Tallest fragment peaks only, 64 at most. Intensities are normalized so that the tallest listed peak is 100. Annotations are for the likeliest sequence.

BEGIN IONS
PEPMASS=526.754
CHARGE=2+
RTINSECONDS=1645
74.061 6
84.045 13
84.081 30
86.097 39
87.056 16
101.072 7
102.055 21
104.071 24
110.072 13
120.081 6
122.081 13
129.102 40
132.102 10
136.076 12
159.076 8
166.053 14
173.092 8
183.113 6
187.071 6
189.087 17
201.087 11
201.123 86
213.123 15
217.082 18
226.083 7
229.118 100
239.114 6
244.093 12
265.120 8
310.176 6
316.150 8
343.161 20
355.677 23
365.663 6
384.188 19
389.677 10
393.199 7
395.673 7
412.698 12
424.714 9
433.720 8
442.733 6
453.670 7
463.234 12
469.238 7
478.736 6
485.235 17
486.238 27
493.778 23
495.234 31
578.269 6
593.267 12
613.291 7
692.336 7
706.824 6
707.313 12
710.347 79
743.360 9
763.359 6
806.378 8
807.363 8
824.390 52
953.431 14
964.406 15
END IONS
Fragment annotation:
  384.188 y3
  485.235 y4
  613.291 y5
  710.347 y6
  355.677 y6²⁺
  824.390 y7
  412.698 y7²⁺
  953.431 y8
  229.118 b2
  343.161 b3
  806.378 b7
  692.336 y6-H2O
  807.363 y7-NH3
  201.123 a2
  226.083 internal-EN-H2O
  239.114 internal-TH
  244.093 internal-EN
  593.267 internal-PQTHE
  74.061 immonium T
  84.045 immonium E-H2O
  87.056 immonium N
  101.072 immonium Q
  102.055 immonium E
  110.072 immonium H
Suggested sequence: VENPQTHEV
Est. probability: 99%
Monoisotopic mass: 1051.4934 Da; Explained intensity: 52%; Bonds covered: 7 of 8; Source protein: Mannose-1-phosphate guanylyltransferase regulatory subunit alpha (GMPPA, Q96IJ6); Residues: 156-164; Stretches of unproven order: E8-V9

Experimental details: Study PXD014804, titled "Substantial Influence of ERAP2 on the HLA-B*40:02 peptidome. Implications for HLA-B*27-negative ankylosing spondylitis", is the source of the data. This one is from Homo sapiens. The analysis was done without digesting the sample with a protease. Measured on Q Exactive (HCD).